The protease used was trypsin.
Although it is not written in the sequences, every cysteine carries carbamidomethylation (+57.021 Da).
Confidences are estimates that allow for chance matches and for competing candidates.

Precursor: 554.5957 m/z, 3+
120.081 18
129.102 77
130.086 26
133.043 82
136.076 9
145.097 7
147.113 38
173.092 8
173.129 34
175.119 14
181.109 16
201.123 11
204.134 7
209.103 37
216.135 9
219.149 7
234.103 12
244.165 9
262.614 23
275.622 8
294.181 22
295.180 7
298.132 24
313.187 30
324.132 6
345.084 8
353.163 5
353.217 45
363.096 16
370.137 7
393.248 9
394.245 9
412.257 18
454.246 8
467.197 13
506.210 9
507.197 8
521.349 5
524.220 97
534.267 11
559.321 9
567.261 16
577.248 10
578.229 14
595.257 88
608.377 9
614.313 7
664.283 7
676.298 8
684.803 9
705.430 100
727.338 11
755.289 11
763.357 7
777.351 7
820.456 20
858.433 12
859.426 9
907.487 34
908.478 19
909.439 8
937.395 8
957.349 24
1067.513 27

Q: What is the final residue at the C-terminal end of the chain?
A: K, lysine.

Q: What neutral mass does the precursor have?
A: Applying (m/z − 1.00728) × 3 yields 1660.765 Da.

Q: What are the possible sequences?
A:
1. HAGSNGACSDPSKVFK: high

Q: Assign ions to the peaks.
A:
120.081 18 imm F
129.102 77 y1-18
130.086 26 y1-17
133.043 82 imm C(cam)
136.076 9 none
145.097 7 none
147.113 38 y1
173.092 8 none
173.129 34 none
175.119 14 none
181.109 16 a2
201.123 11 none
204.134 7 none
209.103 37 b2
216.135 9 int(SK)
219.149 7 none
234.103 12 b5^2
244.165 9 none
262.614 23 b6^2
275.622 8 none
294.181 22 y2
295.180 7 none
298.132 24 b7^2
313.187 30 int(PSK)
324.132 6 none
345.084 8 int(CSD-18)
353.163 5 none
353.217 45 y6^2
363.096 16 int(CSD)
370.137 7 none
393.248 9 y3
394.245 9 none
412.257 18 int(PSKV)
454.246 8 y8^2
467.197 13 b5
506.210 9 b6-18
507.197 8 b6-17
521.349 5 y4
524.220 97 b6
534.267 11 y9^2
559.321 9 int(PSKVF)
567.261 16 a7
577.248 10 b7-18
578.229 14 b7-17
595.257 88 b7
608.377 9 y5
614.313 7 none
664.283 7 none
676.298 8 none
684.803 9 b14^2
705.430 100 y6
727.338 11 y14^2
755.289 11 b8
763.357 7 none
777.351 7 none
820.456 20 y7
858.433 12 none
859.426 9 none
907.487 34 y8
908.478 19 none
909.439 8 none
937.395 8 none
957.349 24 b10
1067.513 27 y9

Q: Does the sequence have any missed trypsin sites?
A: The chain stayed uncut after K13, which makes 1.

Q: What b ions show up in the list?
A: b2, b5, b6, b7, b8, b10 and b14.